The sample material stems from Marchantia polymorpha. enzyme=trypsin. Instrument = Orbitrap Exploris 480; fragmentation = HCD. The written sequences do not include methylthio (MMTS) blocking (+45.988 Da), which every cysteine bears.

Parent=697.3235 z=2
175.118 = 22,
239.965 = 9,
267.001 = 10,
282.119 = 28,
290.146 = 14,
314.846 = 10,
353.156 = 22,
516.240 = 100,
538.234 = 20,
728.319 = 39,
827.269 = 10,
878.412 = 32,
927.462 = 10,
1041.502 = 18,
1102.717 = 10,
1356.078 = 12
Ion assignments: 175.12 [y1 +R], 290.15 [y2 +D], 516.24 [y4 +PE], 728.32 [y6 +PD], 1041.50 [y9 +NAK], 282.12 [b3 +SGH], 353.16 [b4 +A], 538.23 [b6 +NA], 878.41 [b9 +KPD]
Likeliest peptide: SGHANAKPDPEDR
Reliability: 99%
Elemental formula: C56H88N20O22
Theoretical neutral mass: 1392.6382 Da
Intensity explained: 81%
Cleavages seen: 7 of 12
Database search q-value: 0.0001
Source protein: Peptidase C14 caspase domain-containing protein (AXG93_237s1000, A0A176VKF0)
Measured neutral mass: 1392.632 Da
Order taken from the database: S1-H3, N5-A6, P8-D9, P10-E11